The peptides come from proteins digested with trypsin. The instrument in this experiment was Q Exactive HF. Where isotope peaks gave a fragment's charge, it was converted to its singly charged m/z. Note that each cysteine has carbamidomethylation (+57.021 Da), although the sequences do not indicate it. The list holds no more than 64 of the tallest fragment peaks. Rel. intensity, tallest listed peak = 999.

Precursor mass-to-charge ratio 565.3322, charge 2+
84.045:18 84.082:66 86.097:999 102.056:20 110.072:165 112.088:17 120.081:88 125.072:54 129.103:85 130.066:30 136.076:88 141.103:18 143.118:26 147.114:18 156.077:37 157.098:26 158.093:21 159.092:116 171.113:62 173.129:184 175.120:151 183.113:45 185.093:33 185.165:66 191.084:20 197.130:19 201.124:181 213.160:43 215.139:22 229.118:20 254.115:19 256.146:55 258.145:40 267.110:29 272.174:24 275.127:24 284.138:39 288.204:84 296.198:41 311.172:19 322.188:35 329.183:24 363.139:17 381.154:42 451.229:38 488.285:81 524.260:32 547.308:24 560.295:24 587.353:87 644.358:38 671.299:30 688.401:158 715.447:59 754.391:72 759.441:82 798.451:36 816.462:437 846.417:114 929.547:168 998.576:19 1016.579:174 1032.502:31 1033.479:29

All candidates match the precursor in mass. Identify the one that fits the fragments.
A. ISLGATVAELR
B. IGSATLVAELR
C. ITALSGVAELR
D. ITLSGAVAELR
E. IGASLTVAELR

A, sequence ISLGATVAELR. Tally of matched b and y ions: 10 for A, 8 for B, 6 for C, 6 for D and 8 for E.

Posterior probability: 0.99
Interpreted peaks: 84.045 imm(E-18), 86.097 imm(L/I), 102.056 imm(E), 112.088 imm(R-17), 143.118 int LG-28, 158.093 y1-17, 171.113 int LG, 173.129 a2, 175.120 y1, 183.113 b2-18, 201.124 b2, 258.145 int SLG, 288.204 y2, 296.198 b3-18, 329.183 int SLGA, 488.285 y4, 587.353 y5, 688.401 y6, 759.441 y7, 798.451 y8-18, 816.462 y8, 929.547 y9, 998.576 y10-18, 1016.579 y10